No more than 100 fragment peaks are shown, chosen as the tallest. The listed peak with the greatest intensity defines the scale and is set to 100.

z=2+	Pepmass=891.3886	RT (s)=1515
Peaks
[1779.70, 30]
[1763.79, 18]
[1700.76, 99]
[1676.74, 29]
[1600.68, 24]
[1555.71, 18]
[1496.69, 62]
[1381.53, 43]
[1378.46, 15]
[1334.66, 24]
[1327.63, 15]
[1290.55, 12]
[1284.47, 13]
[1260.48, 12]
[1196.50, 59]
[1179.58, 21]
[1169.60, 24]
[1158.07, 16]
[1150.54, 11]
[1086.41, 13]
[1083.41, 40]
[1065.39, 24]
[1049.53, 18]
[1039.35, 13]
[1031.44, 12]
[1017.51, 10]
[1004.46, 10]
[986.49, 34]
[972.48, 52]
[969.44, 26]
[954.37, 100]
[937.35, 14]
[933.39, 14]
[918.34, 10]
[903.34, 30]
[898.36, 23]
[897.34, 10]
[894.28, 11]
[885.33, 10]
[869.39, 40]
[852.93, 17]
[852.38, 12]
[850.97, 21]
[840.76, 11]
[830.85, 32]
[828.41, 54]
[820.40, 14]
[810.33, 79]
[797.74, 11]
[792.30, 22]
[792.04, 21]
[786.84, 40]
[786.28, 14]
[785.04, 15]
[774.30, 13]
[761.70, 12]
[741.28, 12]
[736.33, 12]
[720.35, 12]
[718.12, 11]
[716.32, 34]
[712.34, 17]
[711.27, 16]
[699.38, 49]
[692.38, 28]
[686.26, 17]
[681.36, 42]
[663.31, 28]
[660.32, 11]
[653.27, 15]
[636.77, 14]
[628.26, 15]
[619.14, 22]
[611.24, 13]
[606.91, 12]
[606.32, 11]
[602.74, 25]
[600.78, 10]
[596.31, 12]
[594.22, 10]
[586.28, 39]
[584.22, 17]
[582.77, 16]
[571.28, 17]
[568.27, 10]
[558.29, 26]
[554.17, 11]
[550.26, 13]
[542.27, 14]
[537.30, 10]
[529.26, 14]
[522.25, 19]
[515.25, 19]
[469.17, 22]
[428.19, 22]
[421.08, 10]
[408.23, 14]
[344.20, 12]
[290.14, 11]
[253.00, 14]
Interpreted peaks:
m/z 584.22: y5
m/z 810.33: y7 +PE
m/z 897.34: y8 +S
m/z 954.37: y9 +G
m/z 1083.41: y10 +E
m/z 1196.50: y11 +I
m/z 586.28: b7
m/z 828.41: b9 +IE
m/z 972.48: b11 +GS
m/z 1600.68: b17
m/z 792.30: y7-H2O
m/z 1065.39: y10-H2O
m/z 568.27: b7-H2O
m/z 681.36: b8-H2O
m/z 558.29: a7
Proposed peptide: GTAGDALIEGSPEEGSEY, 90%
Modifications: none; Chemical formula: C74H112N18O33; Precursor mass error: -0.7 ppm; Cleavages seen: 7 of 17; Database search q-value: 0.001; Measured neutral mass: 1780.763 Da; Residues the ladder does not order: G1-L7, P12-E13, E14-E17

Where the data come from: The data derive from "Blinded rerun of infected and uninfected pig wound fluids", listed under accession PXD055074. Sample: Sus scrofa domesticus. Digest: trypsin. Recorded on timsTOF HT.